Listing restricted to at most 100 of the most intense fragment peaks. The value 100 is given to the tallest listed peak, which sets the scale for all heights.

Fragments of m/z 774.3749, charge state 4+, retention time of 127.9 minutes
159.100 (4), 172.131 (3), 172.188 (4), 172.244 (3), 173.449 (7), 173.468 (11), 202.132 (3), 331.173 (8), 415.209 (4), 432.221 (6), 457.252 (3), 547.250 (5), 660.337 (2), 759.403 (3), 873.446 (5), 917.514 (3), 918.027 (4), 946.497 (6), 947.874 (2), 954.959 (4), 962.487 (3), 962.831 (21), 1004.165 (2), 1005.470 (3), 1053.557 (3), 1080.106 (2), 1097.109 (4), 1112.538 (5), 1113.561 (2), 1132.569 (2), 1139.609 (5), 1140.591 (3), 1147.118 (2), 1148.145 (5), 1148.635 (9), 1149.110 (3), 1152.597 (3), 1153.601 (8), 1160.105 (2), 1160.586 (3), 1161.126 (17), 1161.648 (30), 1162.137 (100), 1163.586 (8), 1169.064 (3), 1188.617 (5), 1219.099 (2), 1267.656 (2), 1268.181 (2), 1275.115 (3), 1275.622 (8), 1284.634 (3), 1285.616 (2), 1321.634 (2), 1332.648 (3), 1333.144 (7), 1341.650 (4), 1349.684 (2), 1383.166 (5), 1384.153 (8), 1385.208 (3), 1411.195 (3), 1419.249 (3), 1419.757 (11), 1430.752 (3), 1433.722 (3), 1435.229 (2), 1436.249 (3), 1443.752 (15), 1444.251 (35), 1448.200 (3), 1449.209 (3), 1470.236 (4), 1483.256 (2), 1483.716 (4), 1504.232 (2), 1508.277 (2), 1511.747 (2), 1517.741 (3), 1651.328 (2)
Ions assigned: z2 +AK = 202.132; z3 +E = 331.173; z4 +T = 432.221; z5 +D = 547.250; z6 +L = 660.337; z7 +V = 759.403; z8 +N = 873.446; z11 +TTI = 1188.617; z16++ = 954.959; c3 +NPW = 415.209; c19++ = 1169.064; c21++ +VL = 1275.115; c22++ +D = 1332.648; c23++ +T = 1383.166; c21++ 13C = 1275.622; c22++ 13C = 1333.144
Peptide: NPWDTFKPPSEYQHYTTINVLDTEAK, 0.90
Molecular formula: C141H204N34O45; Monoisotopic mass: 3093.4720 Da; Error: -0.5 ppm; Intensity explained: 14%; Backbone bonds with an ion: 10 of 25; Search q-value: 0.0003

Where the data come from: Taxon: Mus musculus. Sample conditions: run type: fraction series; strain: C57BL/6; material: hippocampus; extract: synaptosome fraction; treatment: DSSO cross-linking; fraction: SCX fraction 17. The sample was digested using trypsin. For these measurements the instrument was LTQ Orbitrap Elite and fragmentation was done by ETD.